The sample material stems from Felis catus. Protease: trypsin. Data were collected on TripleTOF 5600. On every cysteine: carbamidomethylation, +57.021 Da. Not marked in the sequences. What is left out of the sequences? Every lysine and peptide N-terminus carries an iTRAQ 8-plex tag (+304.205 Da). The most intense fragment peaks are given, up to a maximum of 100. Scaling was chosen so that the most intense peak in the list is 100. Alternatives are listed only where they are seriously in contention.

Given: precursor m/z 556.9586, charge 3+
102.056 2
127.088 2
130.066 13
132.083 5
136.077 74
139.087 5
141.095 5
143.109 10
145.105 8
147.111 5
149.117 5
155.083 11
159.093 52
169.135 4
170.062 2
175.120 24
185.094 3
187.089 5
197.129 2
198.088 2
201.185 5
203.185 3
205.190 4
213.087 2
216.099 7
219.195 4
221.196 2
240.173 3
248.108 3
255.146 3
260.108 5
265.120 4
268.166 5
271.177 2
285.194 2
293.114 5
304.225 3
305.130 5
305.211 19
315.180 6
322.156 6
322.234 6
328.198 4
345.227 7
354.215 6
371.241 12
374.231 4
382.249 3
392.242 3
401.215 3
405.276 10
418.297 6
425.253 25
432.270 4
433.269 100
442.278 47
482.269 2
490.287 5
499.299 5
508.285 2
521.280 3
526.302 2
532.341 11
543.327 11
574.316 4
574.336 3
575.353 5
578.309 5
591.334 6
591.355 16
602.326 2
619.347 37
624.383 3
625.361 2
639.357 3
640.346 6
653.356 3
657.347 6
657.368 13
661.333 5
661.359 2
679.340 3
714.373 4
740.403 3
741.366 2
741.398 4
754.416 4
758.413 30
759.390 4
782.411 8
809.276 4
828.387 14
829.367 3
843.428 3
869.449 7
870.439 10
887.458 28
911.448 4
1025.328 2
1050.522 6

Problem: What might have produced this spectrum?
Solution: QWYETNTPGIR
Certainty: secure, 99%
Next best: none

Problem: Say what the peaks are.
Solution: y1 175.120, y3 345.227, y4 442.278, y5 543.327, y6 657.368, y7 758.413, y8 887.458, y9 1050.522, b1 433.269, b2 619.347, b3 782.411, b4 911.448, y2-NH3 271.177, y3-NH3 328.198, y4-NH3 425.253, y5-NH3 526.302, y6-H2O 639.357, y6-NH3 640.346, y7-H2O 740.403, y7-NH3 741.398, y8-H2O 869.449, y8-NH3 870.439, b2-NH3 602.326, a1 405.276, a2 591.355, a3 754.416, PG-CO internal 127.088, PG internal 155.083, TN-H2O internal 198.088, TN internal 216.099, YE-CO internal 265.120, PGI internal 268.166, YE internal 293.114, imm E 102.056, imm Y 136.077, imm W 159.093, whole tag 305.211